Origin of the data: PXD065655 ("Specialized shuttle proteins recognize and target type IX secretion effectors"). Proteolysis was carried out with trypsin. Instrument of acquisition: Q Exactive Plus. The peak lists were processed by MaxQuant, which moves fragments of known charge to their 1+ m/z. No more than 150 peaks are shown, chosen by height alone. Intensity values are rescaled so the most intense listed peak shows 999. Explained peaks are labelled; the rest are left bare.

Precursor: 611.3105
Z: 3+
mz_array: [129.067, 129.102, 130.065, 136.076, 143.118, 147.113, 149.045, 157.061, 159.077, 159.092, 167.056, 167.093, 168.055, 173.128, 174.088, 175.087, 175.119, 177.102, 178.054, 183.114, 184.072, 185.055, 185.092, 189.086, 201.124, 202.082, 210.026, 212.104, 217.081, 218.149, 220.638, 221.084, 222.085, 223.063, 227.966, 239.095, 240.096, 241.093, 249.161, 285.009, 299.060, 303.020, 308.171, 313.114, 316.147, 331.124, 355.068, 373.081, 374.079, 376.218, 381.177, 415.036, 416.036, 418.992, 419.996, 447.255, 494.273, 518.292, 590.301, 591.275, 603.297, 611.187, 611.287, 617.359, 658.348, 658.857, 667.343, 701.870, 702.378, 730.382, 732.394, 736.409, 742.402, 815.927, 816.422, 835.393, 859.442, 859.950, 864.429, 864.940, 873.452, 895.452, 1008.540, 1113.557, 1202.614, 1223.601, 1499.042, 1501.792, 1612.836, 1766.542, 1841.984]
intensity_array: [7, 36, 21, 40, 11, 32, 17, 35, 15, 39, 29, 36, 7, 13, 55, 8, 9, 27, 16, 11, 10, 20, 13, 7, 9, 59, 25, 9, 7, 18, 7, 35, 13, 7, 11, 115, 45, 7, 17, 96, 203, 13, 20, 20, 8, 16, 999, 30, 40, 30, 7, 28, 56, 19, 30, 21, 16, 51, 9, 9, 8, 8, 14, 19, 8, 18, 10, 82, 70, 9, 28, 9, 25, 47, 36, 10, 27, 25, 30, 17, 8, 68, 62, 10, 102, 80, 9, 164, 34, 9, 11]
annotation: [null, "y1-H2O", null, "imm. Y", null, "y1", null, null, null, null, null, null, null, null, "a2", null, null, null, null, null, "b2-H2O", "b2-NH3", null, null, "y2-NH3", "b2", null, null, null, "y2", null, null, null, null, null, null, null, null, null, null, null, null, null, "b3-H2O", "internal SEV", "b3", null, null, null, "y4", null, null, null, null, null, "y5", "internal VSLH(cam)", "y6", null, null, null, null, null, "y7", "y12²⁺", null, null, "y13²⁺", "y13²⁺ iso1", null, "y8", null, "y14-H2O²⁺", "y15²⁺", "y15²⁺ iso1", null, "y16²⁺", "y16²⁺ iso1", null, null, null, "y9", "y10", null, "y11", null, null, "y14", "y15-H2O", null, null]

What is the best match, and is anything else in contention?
{"NSEVSLH(cam)IYDVAAGTAK": "good, 90%"}

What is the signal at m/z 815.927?
What appears at m/z 815.927 is y15²⁺, namely the last 15 residues (EVSLHIYDVAAGTAK), charge 2+.